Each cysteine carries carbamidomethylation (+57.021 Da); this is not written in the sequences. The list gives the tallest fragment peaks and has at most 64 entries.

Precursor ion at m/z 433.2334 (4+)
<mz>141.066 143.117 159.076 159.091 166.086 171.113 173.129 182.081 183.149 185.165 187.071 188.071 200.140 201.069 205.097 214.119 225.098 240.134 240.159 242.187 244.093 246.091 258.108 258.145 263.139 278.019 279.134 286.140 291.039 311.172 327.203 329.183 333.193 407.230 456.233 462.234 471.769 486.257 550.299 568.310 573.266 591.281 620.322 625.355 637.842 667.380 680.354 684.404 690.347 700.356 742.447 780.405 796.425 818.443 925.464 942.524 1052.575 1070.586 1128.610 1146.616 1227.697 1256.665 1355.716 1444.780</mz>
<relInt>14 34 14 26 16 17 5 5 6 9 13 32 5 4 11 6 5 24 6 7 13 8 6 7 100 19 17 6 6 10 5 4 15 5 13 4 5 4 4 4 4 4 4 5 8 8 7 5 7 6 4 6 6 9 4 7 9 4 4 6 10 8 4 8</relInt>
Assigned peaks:
ion	m/z
a2	143.117
imm W	159.091
b2	171.113
y1	205.097
int(ADG)	244.093
a3	258.145
b3	286.140
int(EAK-H2O)	311.172
int(EAK)	329.183
y2	333.193
y3	462.234
int(KVEE)	486.257
y4-H2O	573.266
y4	591.281
y10^2	637.842
y5	690.347
y13^2	780.405
y6	818.443
y9-H2O	1128.610
y9	1146.616
y10-H2O	1256.665
y12	1444.780
Possible identities:
- VADGLQEAKKVEEKW: confident, 99%
Mods: none; Formula: C77H124N20O25; Calculated monoisotopic mass: 1728.9046 Da; Bond coverage: 10 of 14; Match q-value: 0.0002; From protein: ATP synthase subunit d, mitochondrial (atp-5, Q17763); Taxon: Caenorhabditis elegans; Precursor neutral mass: 1728.904 Da

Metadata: This sample is of Caenorhabditis elegans origin. Peptides were generated by digestion with chymotrypsin.